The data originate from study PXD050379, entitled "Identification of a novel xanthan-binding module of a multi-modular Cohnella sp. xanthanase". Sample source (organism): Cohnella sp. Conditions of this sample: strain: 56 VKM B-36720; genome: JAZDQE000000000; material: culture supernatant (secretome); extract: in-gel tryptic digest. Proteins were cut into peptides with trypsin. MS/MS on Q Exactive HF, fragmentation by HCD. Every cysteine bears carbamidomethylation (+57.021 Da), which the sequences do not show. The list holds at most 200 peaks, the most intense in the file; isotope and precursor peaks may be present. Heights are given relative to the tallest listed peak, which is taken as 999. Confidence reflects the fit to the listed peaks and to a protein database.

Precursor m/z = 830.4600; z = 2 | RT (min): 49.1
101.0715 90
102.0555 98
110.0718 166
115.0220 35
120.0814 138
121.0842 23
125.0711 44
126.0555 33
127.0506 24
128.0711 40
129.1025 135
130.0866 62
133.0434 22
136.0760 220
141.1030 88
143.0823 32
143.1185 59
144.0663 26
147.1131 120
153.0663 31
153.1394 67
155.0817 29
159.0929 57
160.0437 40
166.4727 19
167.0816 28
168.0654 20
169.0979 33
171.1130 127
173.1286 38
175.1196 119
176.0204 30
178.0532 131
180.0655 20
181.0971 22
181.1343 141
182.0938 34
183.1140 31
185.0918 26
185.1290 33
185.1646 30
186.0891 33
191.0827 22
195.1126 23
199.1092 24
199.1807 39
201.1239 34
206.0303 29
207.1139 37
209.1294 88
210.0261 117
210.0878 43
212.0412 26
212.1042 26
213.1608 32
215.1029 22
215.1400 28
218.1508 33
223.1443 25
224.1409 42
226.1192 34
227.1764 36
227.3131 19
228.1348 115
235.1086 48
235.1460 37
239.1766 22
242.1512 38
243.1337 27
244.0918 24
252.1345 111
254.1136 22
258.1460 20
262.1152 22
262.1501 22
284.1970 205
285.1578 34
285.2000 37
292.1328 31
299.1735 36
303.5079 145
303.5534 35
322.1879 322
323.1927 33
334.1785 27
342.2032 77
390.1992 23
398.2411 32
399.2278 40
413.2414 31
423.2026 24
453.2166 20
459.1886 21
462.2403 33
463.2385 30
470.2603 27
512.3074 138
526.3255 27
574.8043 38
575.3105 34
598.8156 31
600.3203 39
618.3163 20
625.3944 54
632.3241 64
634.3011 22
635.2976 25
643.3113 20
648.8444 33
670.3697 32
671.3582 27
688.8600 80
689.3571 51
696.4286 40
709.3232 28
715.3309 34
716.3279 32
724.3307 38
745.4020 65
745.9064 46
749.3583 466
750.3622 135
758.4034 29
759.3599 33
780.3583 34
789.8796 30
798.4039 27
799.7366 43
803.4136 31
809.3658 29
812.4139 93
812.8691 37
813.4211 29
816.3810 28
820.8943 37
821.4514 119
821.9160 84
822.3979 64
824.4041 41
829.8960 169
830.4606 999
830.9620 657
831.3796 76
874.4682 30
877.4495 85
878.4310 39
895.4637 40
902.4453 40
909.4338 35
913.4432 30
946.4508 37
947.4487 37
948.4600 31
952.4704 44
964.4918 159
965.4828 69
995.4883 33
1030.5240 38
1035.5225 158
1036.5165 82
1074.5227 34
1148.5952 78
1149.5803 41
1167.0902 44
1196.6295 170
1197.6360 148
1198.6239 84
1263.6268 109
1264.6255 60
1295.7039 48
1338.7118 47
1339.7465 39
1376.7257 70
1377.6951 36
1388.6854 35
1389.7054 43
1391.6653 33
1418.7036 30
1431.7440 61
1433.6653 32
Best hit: AVIIDLASKPGGTDFR (0.99)
Mods: none
Theoretical neutral mass: 1658.8992 Da
Precursor error: +3.8 ppm
Protein: Dipicolinate synthase subunit DpsA (dpsA, A0ABT6TH50)
Residues: 237-252
Precursor neutral mass: 1658.905 Da
Order taken from the database: A1-V2, P10-D14
Ion assignments: 175.1196 = y1, 322.1879 = y2, 749.3583 = y7, 877.4495 = y8, 964.4918 = y9, 1035.5225 = y10, 1148.5952 = y11, 574.8043 = y11^2, 1263.6268 = y12, 632.3241 = y12^2, 1376.7257 = y13, 688.8600 = y13^2, 745.4020 = y14^2, 171.1130 = b2, 284.1970 = b3, 512.3074 = b5, 625.3944 = b6, 696.4286 = b7, 1338.7118 = b14, 634.3011 = y6-18, 947.4487 = y9-17, 143.1185 = a2, 821.4514 = precursor-18^2, 830.4606 = precursor^2, 212.1042 = int PGG, 342.2032 = int IID, 413.2414 = int IDLA, 120.0814 = imm F, 121.0842 = imm F 13C, 285.2000 = b3 13C, 323.1927 = y2 13C, 575.3105 = y11^2 13C, 689.3571 = y13^2 13C, 745.9064 = y14^2 13C, 750.3622 = y7 13C, 830.9620 = precursor^2 13C, 948.4600 = y9-17 13C, 1264.6255 = y12 13C